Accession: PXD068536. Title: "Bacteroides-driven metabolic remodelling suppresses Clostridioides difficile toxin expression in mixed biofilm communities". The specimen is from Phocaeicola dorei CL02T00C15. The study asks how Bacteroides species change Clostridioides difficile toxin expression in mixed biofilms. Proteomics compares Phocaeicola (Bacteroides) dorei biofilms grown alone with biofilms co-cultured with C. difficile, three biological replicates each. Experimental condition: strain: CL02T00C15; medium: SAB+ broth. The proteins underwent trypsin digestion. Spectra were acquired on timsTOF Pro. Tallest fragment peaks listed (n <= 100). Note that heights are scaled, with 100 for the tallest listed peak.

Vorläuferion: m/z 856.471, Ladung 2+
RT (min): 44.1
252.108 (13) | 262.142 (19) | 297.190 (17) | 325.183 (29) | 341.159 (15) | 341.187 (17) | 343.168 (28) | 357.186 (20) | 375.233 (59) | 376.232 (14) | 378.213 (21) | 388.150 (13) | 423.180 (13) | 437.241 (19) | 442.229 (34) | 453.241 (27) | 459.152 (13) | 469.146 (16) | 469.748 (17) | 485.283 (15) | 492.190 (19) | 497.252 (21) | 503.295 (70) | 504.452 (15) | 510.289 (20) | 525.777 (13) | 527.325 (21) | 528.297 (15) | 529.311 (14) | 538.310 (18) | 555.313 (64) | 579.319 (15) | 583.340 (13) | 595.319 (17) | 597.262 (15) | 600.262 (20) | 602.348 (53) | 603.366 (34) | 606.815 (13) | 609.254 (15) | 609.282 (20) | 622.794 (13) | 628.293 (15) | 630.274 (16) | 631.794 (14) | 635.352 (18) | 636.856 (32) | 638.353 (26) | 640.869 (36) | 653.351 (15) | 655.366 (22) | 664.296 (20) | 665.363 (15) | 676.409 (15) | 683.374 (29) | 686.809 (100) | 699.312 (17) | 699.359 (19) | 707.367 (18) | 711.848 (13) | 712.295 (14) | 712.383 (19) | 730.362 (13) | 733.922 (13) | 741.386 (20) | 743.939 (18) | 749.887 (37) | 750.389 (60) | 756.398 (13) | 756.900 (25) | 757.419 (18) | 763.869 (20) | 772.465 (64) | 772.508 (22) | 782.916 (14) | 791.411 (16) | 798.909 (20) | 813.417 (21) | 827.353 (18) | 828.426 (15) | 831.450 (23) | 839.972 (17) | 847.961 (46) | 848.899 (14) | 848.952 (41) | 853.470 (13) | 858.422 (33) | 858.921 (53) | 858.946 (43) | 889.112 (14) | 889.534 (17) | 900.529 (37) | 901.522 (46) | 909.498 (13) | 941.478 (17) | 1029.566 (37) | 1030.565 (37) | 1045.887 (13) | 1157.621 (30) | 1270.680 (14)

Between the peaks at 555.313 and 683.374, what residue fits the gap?
The spacing of 128.061 matches glutamine (Q), whose residue mass is 128.059.

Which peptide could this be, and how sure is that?
VLNDLQEQGLVQLSR
Confidence: 99%

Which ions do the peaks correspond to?
| m/z | ion |
|---|---|
| 375.233 | y3 |
| 442.229 | b4 |
| 485.283 | y4-H2O |
| 503.295 | y4 |
| 555.313 | b5 |
| 579.319 | y10 2+ |
| 665.363 | b6-H2O |
| 683.374 | b6 |
| 741.386 | y13-H2O 2+ |
| 750.389 | y13 2+ |
| 772.465 | y7 |
| 847.961 | parent-NH3 2+ |
| 900.529 | y8 |
| 1029.566 | y9 |
| 1030.565 | y9 13C |
| 1157.621 | y10 |